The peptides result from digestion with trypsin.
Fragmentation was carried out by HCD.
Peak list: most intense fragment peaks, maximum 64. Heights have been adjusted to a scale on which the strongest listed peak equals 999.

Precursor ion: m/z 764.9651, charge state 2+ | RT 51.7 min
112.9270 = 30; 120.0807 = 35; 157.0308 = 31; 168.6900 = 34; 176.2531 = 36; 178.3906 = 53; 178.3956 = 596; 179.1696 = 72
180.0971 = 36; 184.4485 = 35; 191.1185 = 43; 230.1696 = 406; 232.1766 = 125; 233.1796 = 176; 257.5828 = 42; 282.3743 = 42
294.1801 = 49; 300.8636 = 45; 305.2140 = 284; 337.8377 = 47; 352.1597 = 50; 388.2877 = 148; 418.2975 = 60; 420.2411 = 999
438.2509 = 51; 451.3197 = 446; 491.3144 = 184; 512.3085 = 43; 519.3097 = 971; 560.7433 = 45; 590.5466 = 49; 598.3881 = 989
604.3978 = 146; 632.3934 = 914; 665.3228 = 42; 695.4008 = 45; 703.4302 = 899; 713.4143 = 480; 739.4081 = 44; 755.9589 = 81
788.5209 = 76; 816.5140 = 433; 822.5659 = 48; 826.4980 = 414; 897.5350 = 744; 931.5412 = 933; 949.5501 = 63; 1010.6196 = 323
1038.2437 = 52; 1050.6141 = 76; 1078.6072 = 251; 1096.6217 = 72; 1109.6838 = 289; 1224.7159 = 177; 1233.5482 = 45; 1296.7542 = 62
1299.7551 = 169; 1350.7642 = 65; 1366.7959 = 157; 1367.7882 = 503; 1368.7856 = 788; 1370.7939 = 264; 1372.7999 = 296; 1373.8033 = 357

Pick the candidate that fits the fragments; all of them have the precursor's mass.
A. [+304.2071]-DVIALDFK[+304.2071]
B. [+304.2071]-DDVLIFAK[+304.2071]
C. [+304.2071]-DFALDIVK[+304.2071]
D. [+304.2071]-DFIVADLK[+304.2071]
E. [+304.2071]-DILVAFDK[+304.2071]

A, which is [+304.2071]-DVIALDFK[+304.2071]. Matched fragment ions of the b and y series: 14 for A, 4 for B, 4 for C, 4 for D and 6 for E.

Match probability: 99%
Labelled peaks: 451.3197 y1, 598.3881 y2, 713.4143 y3, 826.4980 y4, 897.5350 y5, 1010.6196 y6, 1109.6838 y7, 420.2411 b1, 519.3097 b2, 632.3934 b3, 703.4302 b4, 816.5140 b5, 931.5412 b6, 1078.6072 b7, 695.4008 y3-H2O, 491.3144 a2, 604.3978 a3, 788.5209 a5, 1050.6141 a7, 755.9589 parent-H2O^2, 120.0807 immonium F, 305.2140 intact tag